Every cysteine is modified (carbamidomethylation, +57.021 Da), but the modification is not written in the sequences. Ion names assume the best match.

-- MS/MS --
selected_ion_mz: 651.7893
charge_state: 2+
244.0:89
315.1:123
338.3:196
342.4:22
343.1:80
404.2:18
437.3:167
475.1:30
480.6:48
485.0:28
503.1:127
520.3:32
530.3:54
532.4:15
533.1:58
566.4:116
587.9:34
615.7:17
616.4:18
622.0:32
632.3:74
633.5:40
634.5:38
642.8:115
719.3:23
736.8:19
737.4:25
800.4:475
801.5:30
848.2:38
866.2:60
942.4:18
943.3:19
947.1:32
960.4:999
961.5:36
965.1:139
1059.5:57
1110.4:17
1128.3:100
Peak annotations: b3 244.0, a4 315.1, y2 338.3, b4 343.1, y3 437.3, a5 475.1, y7^2 480.6, b5-18 485.0, b5 503.1, y8^2 530.3, y4 566.4, y9^2 587.9, b6-18 632.3, b6-18 13C 633.5, precursor-18^2 642.8, b7-18 719.3, b7 737.4, y6 800.4, y6 13C 801.5, b8-18 848.2, b8 866.2, y7-18 942.4, y7 960.4, y7 13C 961.5, b9 965.1, y8 1059.5, b10-18 1110.4, b10 1128.3
Sequences that fit:
* AGDVCFSEVYR (0.99)
Mods: only the fixed ones; Formula: C56H83N15O19S; Calculated mass: 1301.5710 Da; Error: -5.4 ppm; Matched intensity: 91%; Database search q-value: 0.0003; Observed mass: 1301.564 Da; Stretches of unproven order: A1-G2, F6-S7

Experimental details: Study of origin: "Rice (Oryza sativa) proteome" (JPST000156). The specimen is from Oryza sativa. Proteins were proteolysed with trypsin. Source instrument: LTQ Orbitrap. Low-resolution MS/MS; allow 0.5 m/z on fragment masses.